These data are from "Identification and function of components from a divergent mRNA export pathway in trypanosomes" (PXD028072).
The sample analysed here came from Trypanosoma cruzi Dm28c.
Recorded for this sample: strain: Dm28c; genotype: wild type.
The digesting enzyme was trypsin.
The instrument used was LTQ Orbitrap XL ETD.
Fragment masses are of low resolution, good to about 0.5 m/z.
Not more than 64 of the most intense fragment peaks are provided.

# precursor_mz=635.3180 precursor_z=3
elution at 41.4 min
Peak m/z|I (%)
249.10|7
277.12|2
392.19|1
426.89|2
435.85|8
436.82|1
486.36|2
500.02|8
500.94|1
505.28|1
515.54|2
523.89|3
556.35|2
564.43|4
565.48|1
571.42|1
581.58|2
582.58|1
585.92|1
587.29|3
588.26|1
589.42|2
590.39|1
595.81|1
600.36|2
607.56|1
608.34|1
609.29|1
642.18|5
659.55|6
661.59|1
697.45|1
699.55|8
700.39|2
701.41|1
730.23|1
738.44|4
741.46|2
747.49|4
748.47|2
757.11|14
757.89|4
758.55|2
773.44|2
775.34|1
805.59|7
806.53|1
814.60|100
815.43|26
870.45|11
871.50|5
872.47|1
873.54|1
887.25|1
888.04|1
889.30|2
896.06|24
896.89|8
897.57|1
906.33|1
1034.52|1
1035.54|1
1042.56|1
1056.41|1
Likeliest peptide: IYDDDGNLKPGETTLPR (99%)
Error: -0.1 ppm
Intensity explained: 65%
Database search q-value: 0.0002
Peak annotations: 249.10 [a(2)], 277.12 [b(2)], 435.85 [y(8)^2+], 500.02 [y(9)^2+], 587.29 [y(5)], 588.26 [y(5) M+1], 642.18 [y(12)^2+], 659.55 [b(12)^2+], 699.55 [y(13)^2+], 757.11 [y(14)^2+], 773.44 [y(7)], 805.59 [y(15)-H2O^2+], 814.60 [y(15)^2+], 870.45 [y(8)], 871.50 [y(8) M+1], 896.06 [y(16)^2+]